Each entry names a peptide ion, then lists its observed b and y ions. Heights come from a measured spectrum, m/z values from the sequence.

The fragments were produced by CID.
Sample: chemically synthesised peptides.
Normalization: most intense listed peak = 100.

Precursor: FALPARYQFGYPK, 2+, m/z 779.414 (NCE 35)
244.1656	24	y2
332.1969	2	b3
407.2289	4	y3
410.2292	1	b7++
464.2504	7	y4
529.7745	1	y8++
547.7927	2	b9++
565.2931	2	y9++
576.3035	2	b10++
611.3188	9	y5
613.8195	24	y10++
656.3879	5	b6
657.8351	5	b11++
670.3615	24	y11++
705.8801	4	y12++
706.3615	7	b12++
739.3774	7	y6
819.4512	4	b7
902.4407	3	y7
947.5098	9	b8
1058.5417	3	y8
1094.5781	11	b9
1129.5789	3	y9
1151.5996	13	b10
1226.6317	22	y10
1314.6630	100	b11
1339.7157	2	y11
1411.7157	2	b12

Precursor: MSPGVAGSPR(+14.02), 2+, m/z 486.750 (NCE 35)
219.0798	2	b2
286.1874	1	y2
373.2194	2	y3
377.7140	100	y8++
421.2299	2	y9++
430.2408	8	y4
472.2224	9	b5
501.2780	12	y5
543.2595	6	b6
600.3464	2	y6
754.4206	5	y8

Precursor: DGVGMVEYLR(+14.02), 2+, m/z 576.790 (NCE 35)
173.0557	2	b2
189.1346	8	y1
272.1241	20	b3
302.2187	7	y2
329.1456	7	b4
412.7204	1	y6++
441.2311	3	y7++
460.1860	32	b5
465.2820	16	y3
490.7653	8	y8++
519.2761	9	y9++
559.2545	47	b6
594.3246	50	y4
688.2971	7	b7
693.3930	66	y5
824.4335	15	y6
851.3604	7	b8
881.4550	100	y7
964.4445	14	b9

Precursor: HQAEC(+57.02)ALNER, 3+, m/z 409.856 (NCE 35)
133.5660	2	b2++
175.1190	2	y1
209.6059	3	y3++
233.6059	3	b4++
266.1248	28	b2
301.6665	12	y5++
304.1616	76	y2
313.6212	47	b5++
337.1619	4	b3
349.1398	57	b6++
381.6818	20	y6++
418.2045	100	y3
462.7032	4	b8++
466.2045	17	b4
527.2245	3	b9++
531.2885	81	y4
602.3256	32	y5
626.2351	20	b5
697.2722	52	b6
762.3563	2	y6
810.3563	2	b7

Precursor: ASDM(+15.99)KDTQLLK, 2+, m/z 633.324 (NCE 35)
274.1034	6	b3
275.1205	23	b5++
301.6972	12	y5++
373.2809	8	y3
383.1578	3	b7++
421.1388	4	b4
447.1871	3	b8++
496.7759	100	y8++
501.3395	27	y4
503.7291	3	b9++
549.2337	6	b5
554.2894	97	y9++
560.2712	5	b10++
597.8054	61	y10++
602.3872	38	y5
717.4141	1	y6
765.3083	7	b7
845.5091	31	y7
893.3669	3	b8
992.5445	13	y8
1006.4510	2	b9
1107.5714	6	y9
1119.5350	10	b10

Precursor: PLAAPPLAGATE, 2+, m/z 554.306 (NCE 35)
211.1441	6	b2
249.1081	31	y2
282.1812	15	b3
320.1452	5	y3
353.2183	55	b4
377.1667	40	y4
448.2038	64	y5
450.2711	7	b5
547.3239	2	b6
561.2878	1	y6
658.3406	6	y7
660.4079	86	b7
731.4450	100	b8
755.3934	83	y8
788.4665	13	b9
826.4305	11	y9
859.5036	56	b10
897.4677	1	y10
960.5513	26	b11

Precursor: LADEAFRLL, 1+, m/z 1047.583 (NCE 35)
401.2871	2	y3
500.2351	2	b5
548.3555	3	y4
619.3926	26	y5
647.3035	2	b6
748.4352	100	y6
803.4046	32	b7
863.4622	10	y7
916.4887	14	b8
934.4993	24	y8

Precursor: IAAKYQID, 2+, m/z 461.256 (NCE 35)
134.0448	3	y1
185.1284	33	b2
247.1288	11	y2
256.1656	5	b3
338.1949	10	b6++
369.1951	1	y6++
375.1874	1	y3
384.2605	4	b4
394.7369	76	b7++
404.7136	2	y7++
538.2507	4	y4
547.3239	2	b5
666.3457	8	y5
675.3824	45	b6
737.3828	100	y6
788.4665	22	b7
808.4199	18	y7

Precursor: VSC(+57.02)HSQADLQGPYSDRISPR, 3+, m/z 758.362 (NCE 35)
242.6023	1	b4++
272.1717	2	y2
314.6981	16	y5++
347.1384	3	b3
359.2037	2	y3
385.6661	2	b7++
415.7276	3	y7++
472.2878	3	y4
484.1973	6	b4
497.2592	2	y8++
499.7216	11	b9++
545.7856	5	y9++
571.2293	8	b5
574.2964	20	y10++
628.3889	10	y5
638.3256	7	y11++
640.7880	3	b12++
694.8677	100	y12++
699.2879	9	b6
722.3197	19	b13++
743.4158	4	y6
752.3812	24	y13++
770.3250	5	b7
787.8997	26	y14++
830.4479	3	y7
851.9290	30	y15++
885.3519	22	b8
895.4450	98	y16++
901.3997	3	b16++
957.9418	2	b17++
963.9745	42	y17++
998.4360	4	b9
1001.4578	3	b18++
1043.9897	10	y18++
1087.5059	5	y19++
1126.4946	5	b10
1147.5854	2	y10
1183.5160	2	b11
1388.7281	2	y12
1645.6912	3	b15

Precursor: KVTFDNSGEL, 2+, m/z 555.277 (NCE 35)
228.1707	7	b2
261.1445	4	y2
318.1660	4	y3
329.2183	21	b3
405.1980	17	y4
425.2087	4	b8++
476.2867	49	b4
489.7300	67	b9++
519.2409	9	y5
591.3137	11	b5
634.2679	34	y6
705.3566	28	b6
781.3363	28	y7
792.3887	15	b7
849.4101	20	b8
882.3840	21	y8
978.4527	100	b9
981.4524	6	y9

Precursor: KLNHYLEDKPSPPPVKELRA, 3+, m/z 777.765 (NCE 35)
244.6450	2	y4++
246.1561	2	y2
356.2292	2	b3
358.2267	1	y6++
359.2401	24	y3
385.2214	2	b6++
406.7531	13	y7++
449.7427	1	b7++
455.2794	28	y8++
488.2827	3	y4
493.2881	8	b4
503.8058	100	y9++
507.2562	3	b8++
547.3218	10	y10++
571.3036	14	b9++
595.8482	43	y11++
616.3777	9	y5
619.8300	13	b10++
656.3515	11	b5
659.8957	58	y12++
663.3461	19	b11++
711.8724	9	b12++
715.4461	7	y6
717.4092	21	y13++
760.3988	12	b13++
769.4355	19	b6
781.9305	2	y14++
812.4988	31	y7
838.4725	24	y15++
858.4594	2	b15++
898.4781	20	b7
909.5516	41	y8
920.0042	20	y16++
922.5069	5	b16++
987.0282	34	b17++
988.5336	16	y17++
1006.6044	44	y9
1013.5051	56	b8
1043.5702	2	b18++
1045.5551	20	y18++
1093.6365	19	y10
1102.0972	7	y19++
1141.6000	36	b9
1190.6892	42	y11
1238.6528	2	b10
1318.7842	3	y12
1325.6848	17	b11

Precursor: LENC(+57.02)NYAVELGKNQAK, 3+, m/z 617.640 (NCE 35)
243.1339	7	b2
460.2514	1	y4
529.3036	2	y10++
610.8353	2	y11++
645.3679	2	y6
667.8568	5	y12++
747.8721	10	y13++
804.8936	100	y14++
869.4149	16	y15++